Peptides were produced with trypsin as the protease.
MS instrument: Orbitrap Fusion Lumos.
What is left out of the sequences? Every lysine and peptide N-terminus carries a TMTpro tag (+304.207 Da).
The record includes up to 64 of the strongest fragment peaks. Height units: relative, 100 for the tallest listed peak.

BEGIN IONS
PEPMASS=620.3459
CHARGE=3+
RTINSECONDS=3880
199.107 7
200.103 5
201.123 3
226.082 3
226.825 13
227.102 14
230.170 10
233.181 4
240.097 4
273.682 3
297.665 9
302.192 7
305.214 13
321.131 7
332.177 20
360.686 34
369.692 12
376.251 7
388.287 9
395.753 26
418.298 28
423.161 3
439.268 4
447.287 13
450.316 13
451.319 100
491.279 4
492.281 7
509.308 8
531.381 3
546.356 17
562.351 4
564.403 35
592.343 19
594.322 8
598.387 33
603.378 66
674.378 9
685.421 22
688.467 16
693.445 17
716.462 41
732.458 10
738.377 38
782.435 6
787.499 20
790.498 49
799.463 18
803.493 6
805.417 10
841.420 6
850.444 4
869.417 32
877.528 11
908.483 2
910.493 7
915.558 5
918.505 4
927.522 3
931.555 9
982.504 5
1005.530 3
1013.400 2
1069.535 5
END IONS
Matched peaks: y1 at 451.319, y2 at 564.403, y3 at 693.445, y4 at 790.498, y4^2+ at 395.753, y5 at 877.528, y5^2+ at 439.268, b1 at 376.251, b2 at 447.287, b3 at 594.322, b5 at 738.377, b6 at 869.417, b7 at 982.504, b8 at 1069.535, b5-CH4SO at 674.378, b6-CH4SO at 805.417, b7-CH4SO at 918.505, b8-CH4SO at 1005.530, a6 at 841.420, cleaved tag at 305.214
Sequence: AAM(+15.99)SGMLSPELK (very high)
Mods: oxidation on M3
Molecular formula: C68[13C]14H141N15[15N]4O24S2
Theoretical neutral mass: 1858.0189 Da
Precursor error: -1.6 ppm
Matched intensity: 42%
Cleavages seen: 10 of 11
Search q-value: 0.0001
Residues whose order the peaks leave open: S4-G5